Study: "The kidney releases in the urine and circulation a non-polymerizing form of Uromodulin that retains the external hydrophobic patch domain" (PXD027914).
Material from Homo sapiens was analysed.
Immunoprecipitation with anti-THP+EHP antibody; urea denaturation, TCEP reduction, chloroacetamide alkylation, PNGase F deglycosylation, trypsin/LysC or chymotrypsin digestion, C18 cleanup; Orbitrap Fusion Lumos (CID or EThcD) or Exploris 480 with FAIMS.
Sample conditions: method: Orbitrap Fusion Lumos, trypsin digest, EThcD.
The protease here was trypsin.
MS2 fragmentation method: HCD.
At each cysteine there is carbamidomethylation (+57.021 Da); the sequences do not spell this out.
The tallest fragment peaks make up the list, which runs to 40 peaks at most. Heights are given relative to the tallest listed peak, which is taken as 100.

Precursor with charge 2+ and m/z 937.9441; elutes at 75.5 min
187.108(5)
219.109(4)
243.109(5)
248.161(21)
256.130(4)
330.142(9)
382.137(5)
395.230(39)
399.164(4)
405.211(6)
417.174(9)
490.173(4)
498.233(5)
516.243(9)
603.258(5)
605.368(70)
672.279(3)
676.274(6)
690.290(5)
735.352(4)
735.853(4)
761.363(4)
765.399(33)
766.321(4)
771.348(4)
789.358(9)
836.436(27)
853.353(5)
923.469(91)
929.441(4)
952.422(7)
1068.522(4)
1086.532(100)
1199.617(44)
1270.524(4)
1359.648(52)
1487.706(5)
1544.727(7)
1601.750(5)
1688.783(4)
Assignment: VSSGGQCLYSACPIFTK
Reliability: confident, 99%
Other candidates: none close
Modified residues: only the fixed ones
Monoisotopic mass: 1873.8703 Da
Intensity explained: 91%
Cleavages seen: 13 of 16
Protein match: Beta-defensin 1 (DEFB1, P60022)
Location: 38-54
Observed mass: 1873.874 Da
Residues whose order the peaks leave open: V1-S2, P13-I14, T16-K17
Annotation:
- 187.108: b2
- 243.109: int GGQ
- 248.161: y2
- 256.130: b3-H2O
- 330.142: int SGGQ
- 395.230: y3
- 498.233: b6-H2O
- 516.243: b6
- 605.368: y5
- 676.274: b7
- 735.352: y12-H2O^2
- 735.853: y12-H2O^2 13C
- 761.363: a8
- 765.399: y6
- 771.348: b8-H2O
- 789.358: b8
- 836.436: y7
- 923.469: y8
- 929.441: p-NH3^2
- 952.422: b9
- 1068.522: y9-H2O
- 1086.532: y9
- 1199.617: y10
- 1270.524: b12
- 1359.648: y11
- 1487.706: y12
- 1544.727: y13
- 1601.750: y14
- 1688.783: y15